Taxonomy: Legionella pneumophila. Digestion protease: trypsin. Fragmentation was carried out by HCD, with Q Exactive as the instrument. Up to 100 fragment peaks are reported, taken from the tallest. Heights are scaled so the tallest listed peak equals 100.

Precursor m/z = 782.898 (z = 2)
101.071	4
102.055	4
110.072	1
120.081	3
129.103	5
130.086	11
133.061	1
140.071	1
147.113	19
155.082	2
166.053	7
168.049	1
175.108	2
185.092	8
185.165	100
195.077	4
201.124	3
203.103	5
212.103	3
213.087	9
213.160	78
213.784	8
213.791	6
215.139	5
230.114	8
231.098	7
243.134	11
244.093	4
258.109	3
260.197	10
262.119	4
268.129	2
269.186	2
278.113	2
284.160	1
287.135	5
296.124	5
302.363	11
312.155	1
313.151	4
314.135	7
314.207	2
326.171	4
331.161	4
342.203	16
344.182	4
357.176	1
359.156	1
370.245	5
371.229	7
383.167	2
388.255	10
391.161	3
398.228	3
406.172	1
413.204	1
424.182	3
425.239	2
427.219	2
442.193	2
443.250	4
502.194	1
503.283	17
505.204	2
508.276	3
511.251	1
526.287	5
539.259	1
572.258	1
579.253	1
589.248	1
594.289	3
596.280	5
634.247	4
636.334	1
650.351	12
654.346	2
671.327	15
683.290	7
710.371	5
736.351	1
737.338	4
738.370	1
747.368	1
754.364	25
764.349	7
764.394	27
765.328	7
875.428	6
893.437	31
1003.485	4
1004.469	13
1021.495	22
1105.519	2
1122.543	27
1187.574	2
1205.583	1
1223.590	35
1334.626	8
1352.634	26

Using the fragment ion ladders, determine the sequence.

The precursor m/z of 782.898 at charge 2+ translates to a neutral mass of 1563.781 Da.

y series, read from the C-terminus, beginning at water plus a proton (19.018):
y1 147.113: +128.095 = K
y2 260.197: +113.084 = L/I
y3 388.255: +128.058 = Q
y4 503.283: +115.028 = D
y5 650.351: +147.068 = F
y6 764.394: +114.043 = N
y7 893.437: +129.043 = E
y8 1021.495: +128.058 = Q
y9 1122.543: +101.048 = T
y10 1223.590: +101.047 = T
y11 1352.634: +129.044 = E
Between the last y ion and the whole peptide (MH+): 212.15 = a mass that would fit L/I + V

b series, read from the N-terminus, beginning at a proton (1.007):
b2 213.160: +212.153 = a mass that would fit L/I + V
b3 342.203: +129.043 = E
b4 443.250: +101.047 = T

Putting the steps together: [212.153]ETTQENFDQLK. This is not a full sequence. I and L are not distinguished.

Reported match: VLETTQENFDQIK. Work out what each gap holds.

212.153: VL, 212.152 by calculation
Total: 1563.778 Da calculated, 1563.781 Da from the precursor.

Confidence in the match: near certain
Fragment matches:
101.07,imm(Q)
102.06,imm(E)
120.08,imm(F)
129.10,y1-H2O
130.09,y1-NH3
147.11,y1
175.11,internal-TT-CO
185.09,internal-TT-H2O
185.17,a2
203.10,internal-TT
212.10,internal-TQ-H2O
213.09,internal-ET-H2O
213.16,b2
215.14,internal-LE-CO
230.11,internal-TQ
231.10,internal-ET
243.13,internal-LE
244.09,internal-EN
258.11,internal-QE
260.20,y2
262.12,internal-NF
313.15,internal-TTQ-H2O
314.21,a3
326.17,internal-LET-H2O
331.16,internal-TTQ
342.20,b3
344.18,internal-LET
357.18,internal-DQI
359.16,internal-TQE
370.25,y3-H2O
371.23,y3-NH3
388.26,y3
391.16,internal-ENF
425.24,b4-H2O
443.25,b4
503.28,y4
505.20,internal-NFDQ
511.25,y8++
526.29,b5-H2O
650.35,y5
654.35,b6-H2O
747.37,y6-NH3
764.39,y6
875.43,y7-H2O
893.44,y7
1003.49,y8-H2O
1004.47,y8-NH3
1021.50,y8
1105.52,y9-NH3
1122.54,y9
1205.58,y10-H2O
1223.59,y10
1334.63,y11-H2O
1352.63,y11